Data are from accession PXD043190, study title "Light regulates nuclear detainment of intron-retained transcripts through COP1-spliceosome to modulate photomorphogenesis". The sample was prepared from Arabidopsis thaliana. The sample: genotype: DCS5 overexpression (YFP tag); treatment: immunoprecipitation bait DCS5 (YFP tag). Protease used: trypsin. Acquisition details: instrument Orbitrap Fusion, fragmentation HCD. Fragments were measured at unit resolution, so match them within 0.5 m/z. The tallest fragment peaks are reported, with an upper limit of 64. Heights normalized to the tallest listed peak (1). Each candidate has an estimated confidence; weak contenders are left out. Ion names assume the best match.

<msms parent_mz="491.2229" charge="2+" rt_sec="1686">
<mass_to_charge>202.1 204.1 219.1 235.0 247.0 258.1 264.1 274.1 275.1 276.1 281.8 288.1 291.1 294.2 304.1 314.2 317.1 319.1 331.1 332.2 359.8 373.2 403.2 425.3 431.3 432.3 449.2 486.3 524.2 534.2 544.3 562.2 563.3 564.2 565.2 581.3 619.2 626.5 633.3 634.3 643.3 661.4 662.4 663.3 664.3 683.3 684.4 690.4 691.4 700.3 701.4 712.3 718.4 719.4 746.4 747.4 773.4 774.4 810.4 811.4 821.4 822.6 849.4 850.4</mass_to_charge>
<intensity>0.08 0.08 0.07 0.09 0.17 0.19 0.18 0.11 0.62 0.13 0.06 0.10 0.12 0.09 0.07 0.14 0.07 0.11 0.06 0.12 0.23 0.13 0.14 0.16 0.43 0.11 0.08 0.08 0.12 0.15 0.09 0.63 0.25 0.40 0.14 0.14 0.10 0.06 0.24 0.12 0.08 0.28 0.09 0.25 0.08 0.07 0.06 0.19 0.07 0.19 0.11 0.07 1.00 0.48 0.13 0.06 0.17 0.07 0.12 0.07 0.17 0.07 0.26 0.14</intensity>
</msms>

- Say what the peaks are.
  247.0 = a2 or y2-NH3, 264.1 = y2, 275.1 = b2, 281.8 = b5^2+, 314.2 = b3-H2O, 331.1 = b6^2+, 332.2 = b3, 403.2 = y4-NH3 or a4, 431.3 = b4, 432.3 = b4 M+1, 544.3 = b5-H2O, 562.2 = b5, 563.3 = b5 M+1, 633.3 = y6-NH3 or a6, 643.3 = b6-H2O, 661.4 = b6, 662.4 = b6 M+1, 690.4 = a7 or y7-NH3, 700.3 = b7-H2O, 701.4 = b7-H2O M+1, 718.4 = b7, 719.4 = b7 M+1, 849.4 = b8, 850.4 = b8 M+1

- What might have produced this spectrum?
  HHGVMVGMN
Chance of being right: 99%
Lower-ranked matches: n/a

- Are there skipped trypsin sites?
  No missed cleavages.